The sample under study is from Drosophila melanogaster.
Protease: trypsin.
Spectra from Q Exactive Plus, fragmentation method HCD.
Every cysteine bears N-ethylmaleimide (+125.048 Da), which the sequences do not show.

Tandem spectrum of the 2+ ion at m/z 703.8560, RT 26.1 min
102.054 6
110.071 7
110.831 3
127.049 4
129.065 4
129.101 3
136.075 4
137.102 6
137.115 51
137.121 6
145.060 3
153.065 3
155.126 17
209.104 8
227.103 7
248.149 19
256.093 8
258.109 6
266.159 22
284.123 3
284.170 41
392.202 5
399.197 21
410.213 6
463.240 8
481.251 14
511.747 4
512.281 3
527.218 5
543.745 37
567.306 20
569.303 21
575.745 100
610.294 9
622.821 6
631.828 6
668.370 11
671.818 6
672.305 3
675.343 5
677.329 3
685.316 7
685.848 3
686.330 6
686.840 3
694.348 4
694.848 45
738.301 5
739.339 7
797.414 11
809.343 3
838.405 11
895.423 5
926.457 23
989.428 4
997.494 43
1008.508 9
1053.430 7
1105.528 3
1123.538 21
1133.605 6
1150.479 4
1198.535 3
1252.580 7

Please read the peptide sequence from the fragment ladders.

The precursor's neutral mass is 1405.697 Da, given m/z 703.8560 and charge 2+.

From the C-terminus, the y series, with water plus one proton (19.018) as its origin:
y1 155.126: +136.108 = K(+8.01)
y2 284.170: +129.044 = E
y3 399.197: +115.027 = D
y4 512.281: +113.084 = L/I
y5 569.303: +57.022 = G
y6 668.370: +99.067 = V
y7 797.414: +129.044 = E
y8 926.457: +129.043 = E
y9 997.494: +71.037 = A
y10 1133.605: +136.111 = K(+8.01)
MH+ exceeds the last y ion by 273.10, corresponding to possibly S + W

The b series goes from the N-terminus, and its starting value is a proton (1.007):
b2 145.060: +144.053 = possibly G + S
b4 410.213: +265.153 = possibly H + K
b5 481.251: +71.038 = A
b6 610.294: +129.043 = E
b7 739.339: +129.045 = E
b8 838.405: +99.066 = V
b9 895.423: +57.018 = G
b10 1008.508: +113.085 = L/I
b11 1123.538: +115.030 = D
b12 1252.580: +129.042 = E
Delta mass, final b ion to full peptide (MH+ minus water): 136.11 = K(+8.01)

b 145.060 plus y 1133.605 differs from the neutral mass plus two protons by 129.05 = E

Putting the steps together: [144.053 Da]EK[Label:13C(6)15N(2)]AEEVGLDEK[Label:13C(6)15N(2)]. This is not a full sequence. L stands for leucine or isoleucine, which have the same mass.

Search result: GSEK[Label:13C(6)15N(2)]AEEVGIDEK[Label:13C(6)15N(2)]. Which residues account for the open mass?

144.053 Da is GS, whose residues add up to 144.053.
Calculated mass 1405.691 Da; observed 1405.697 Da.

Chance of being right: 0.99
Interpreted peaks:
102.05: imm(E)
127.05: b2-H2O
137.12: y1-H2O
145.06: b2
155.13: y1
256.09: b3-H2O
266.16: y2-H2O
284.17: y2
392.20: b4-H2O
399.20: y3
410.21: b4
463.24: b5-H2O
481.25: b5
512.28: y4
567.31: y10^2+
569.30: y5
610.29: b6
622.82: y11-H2O^2+
631.83: y11^2+
668.37: y6
675.34: y12^2+
694.85: parent-H2O^2+
739.34: b7
797.41: y7
838.41: b8
895.42: b9
926.46: y8
997.49: y9
1008.51: b10
1105.53: b11-H2O
1123.54: b11
1133.61: y10
1252.58: b12